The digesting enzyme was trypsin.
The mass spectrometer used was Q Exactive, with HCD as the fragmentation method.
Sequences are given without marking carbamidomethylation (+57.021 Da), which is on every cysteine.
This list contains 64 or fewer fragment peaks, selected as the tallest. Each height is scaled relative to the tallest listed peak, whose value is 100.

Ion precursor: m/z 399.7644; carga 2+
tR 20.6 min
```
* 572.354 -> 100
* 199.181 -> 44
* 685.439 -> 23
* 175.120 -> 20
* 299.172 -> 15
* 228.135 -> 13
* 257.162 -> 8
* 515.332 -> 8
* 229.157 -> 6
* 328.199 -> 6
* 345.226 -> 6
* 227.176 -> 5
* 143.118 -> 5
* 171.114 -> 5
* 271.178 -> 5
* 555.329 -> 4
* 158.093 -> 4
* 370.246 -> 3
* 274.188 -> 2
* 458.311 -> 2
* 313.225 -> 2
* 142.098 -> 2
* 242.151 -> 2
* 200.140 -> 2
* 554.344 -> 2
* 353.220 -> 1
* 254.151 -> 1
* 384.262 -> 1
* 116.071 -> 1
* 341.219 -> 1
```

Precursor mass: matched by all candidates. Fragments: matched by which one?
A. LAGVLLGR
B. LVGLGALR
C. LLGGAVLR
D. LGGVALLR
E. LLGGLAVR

Which one? E, LLGGLAVR. Ion matches (b and y): 6 for A, 2 for B, 7 for C, 4 for D and 9 for E.

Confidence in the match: very high
Fragment assignments: 143.118 -> int. LG-CO, 158.093 -> y1-NH3, 171.114 -> int. LG, 175.120 -> y1, 199.181 -> a2, 227.176 -> b2, 228.135 -> int. LGG, 242.151 -> int. GLA, 257.162 -> y2-NH3, 274.188 -> y2, 299.172 -> int. GGLA, 313.225 -> a4, 328.199 -> y3-NH3, 341.219 -> b4, 345.226 -> y3, 458.311 -> y4, 515.332 -> y5, 555.329 -> y6-NH3, 572.354 -> y6, 685.439 -> y7